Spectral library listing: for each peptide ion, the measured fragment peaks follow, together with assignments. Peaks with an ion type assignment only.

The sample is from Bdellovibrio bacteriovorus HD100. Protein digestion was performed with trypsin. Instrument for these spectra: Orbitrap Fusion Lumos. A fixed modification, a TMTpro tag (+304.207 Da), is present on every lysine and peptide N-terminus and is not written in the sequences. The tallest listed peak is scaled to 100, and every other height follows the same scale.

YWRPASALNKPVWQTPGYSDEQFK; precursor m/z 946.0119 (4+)
451.322 76 y1
468.284 12 b1
598.391 80 y2
664.727 20 b12^3
679.336 17 y9-NH3^2
687.849 27 y9^2
709.420 21 y3-NH3
726.449 30 y3
726.754 28 b13^3
727.089 44 b13^3 isotope
769.442 42 b14^3
769.776 100 b14^3 isotope
803.124 40 b15^3
838.476 19 y4-NH3
855.486 20 y4
898.523 19 b10^2
899.031 38 b10^2 isotope
970.510 32 y5
996.589 21 b12^2
997.089 36 b12^2 isotope
1089.622 15 b13^2
1153.657 27 b14^2
1154.153 63 b14^2 isotope
1195.669 17 b15-NH3^2
1204.188 16 b15^2
1220.603 19 y7
1277.630 15 y8
1374.679 58 y9
Est. probability: 99%

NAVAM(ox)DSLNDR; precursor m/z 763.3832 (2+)
175.119 13 y1
387.160 4 y3-NH3
419.256 4 b1
462.302 4 a2
490.292 7 b2
561.370 7 a3
589.361 12 b3
604.304 31 y5
660.400 8 b4
731.384 100 precursor-CH4SO^2
858.468 11 b6-CH4SO
1043.506 4 y10-CH4SO
1287.646 6 b10-CH4SO
Est. probability: 99%

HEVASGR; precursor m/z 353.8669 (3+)
221.640 41 b1^2
286.162 55 b2^2
319.173 41 y3
390.210 100 y4
414.279 53 a1
442.274 43 b1
489.279 47 y5
618.321 39 y6
Est. probability: 98%

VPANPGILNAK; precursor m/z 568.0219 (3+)
228.133 5 internal-LN
268.165 6 internal-PGI
283.140 12 internal-PAN
305.214 14 whole tag
376.287 11 a1
404.282 68 b1
451.320 51 y1
505.331 10 y2-NH3
522.357 25 y2
572.371 18 b3
619.373 6 y3-NH3
636.398 39 y3
686.414 100 b4
749.482 18 y4
840.488 28 b6
Est. probability: 99%